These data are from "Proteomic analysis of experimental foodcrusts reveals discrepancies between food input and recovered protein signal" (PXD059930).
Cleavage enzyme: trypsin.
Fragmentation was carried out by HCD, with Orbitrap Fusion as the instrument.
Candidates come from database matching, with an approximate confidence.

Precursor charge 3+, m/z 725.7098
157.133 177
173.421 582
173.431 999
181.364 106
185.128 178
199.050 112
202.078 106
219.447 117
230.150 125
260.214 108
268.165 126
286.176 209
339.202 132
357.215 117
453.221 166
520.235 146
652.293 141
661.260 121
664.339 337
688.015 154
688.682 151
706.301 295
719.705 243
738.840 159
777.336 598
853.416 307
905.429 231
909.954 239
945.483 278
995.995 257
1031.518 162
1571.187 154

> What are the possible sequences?
LATALTKLEEAEKAADESER
Probability correct: 99%
Alternatives: none

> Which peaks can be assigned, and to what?
520.235 (y4), 706.301 (y6), 777.336 (y7), 905.429 (y8), 453.221 (y8++), 738.840 (y13++), 853.416 (y15++), 909.954 (y16++), 945.483 (y17++), 995.995 (y18++), 664.339 (y18+++), 1031.518 (y19++), 688.015 (y19+++), 185.128 (b2), 286.176 (b3), 357.215 (b4), 268.165 (b3-H2O), 339.202 (b4-H2O), 157.133 (a2), 719.705 (prec-H2O+++), 230.150 (internal TK)